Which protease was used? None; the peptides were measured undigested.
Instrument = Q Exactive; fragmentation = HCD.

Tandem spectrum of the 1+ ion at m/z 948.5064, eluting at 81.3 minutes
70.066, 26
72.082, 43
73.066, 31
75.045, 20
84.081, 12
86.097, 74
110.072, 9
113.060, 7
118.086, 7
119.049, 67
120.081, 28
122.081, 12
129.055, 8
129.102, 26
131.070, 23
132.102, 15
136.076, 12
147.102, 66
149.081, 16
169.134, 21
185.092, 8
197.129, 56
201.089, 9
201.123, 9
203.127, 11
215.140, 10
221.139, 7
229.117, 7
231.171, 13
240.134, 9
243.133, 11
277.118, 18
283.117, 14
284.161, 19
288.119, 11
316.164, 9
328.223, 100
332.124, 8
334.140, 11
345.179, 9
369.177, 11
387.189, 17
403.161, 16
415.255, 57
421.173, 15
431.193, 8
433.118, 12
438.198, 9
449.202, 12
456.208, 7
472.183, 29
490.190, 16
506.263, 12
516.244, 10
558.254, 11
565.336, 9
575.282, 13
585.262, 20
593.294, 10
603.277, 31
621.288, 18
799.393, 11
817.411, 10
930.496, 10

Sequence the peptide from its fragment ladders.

The precursor at m/z 948.5064, charge 1+, has a neutral mass of 947.499 Da.

The y ladder begins at 19.018 (water plus a proton) and is read from the C-terminus:
y1 132.102: +113.084 = L/I
y2 231.171: +99.069 = V
y3 328.223: +97.052 = P
y4 415.255: +87.032 = S
Step from the final y ion to the whole peptide (MH+): 533.25 = an unread stretch

Starting from a proton (1.007), the b series reads from the N-terminus:
b2 277.118: +276.111 = a gap, perhaps E + F
b3 334.140: +57.022 = G
b4 421.173: +87.033 = S
b6 621.288: +200.115 = a gap, perhaps L/I + S, or T + V
b8 817.411: +196.123 = a gap, perhaps P + V
Remainder from the last b ion to MH+ minus water: 113.08 = L/I

Joining the ladders at b 421.173 and y 415.255: 113.09 = L/I

Putting the steps together: [gap 276.111]GSLSPVL. This is not a full sequence. Read L as L or I.

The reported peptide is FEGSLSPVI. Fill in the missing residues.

276.111 Da is FE, whose residues add up to 276.111.
Its calculated mass is 947.496 Da, and the precursor gives 947.499.

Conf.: near certain
Fragment matches: y1 132.102, y2 231.171, y3 328.223, y4 415.255, b2 277.118, b3 334.140, b4 421.173, b6 621.288, b8 817.411, b4-H2O 403.161, b5-H2O 516.244, b6-H2O 603.277, b8-H2O 799.393, a6 593.294, p-H2O 930.496, int(PV-CO) 169.134, int(SP) 185.092, int(PV) 197.129, int(SL) 201.123, int(SPV) 284.161, int(GSLS) 345.179, int(EGSL) 387.189, immonium P 70.066, immonium V 72.082, immonium L/I 86.097, immonium F 120.081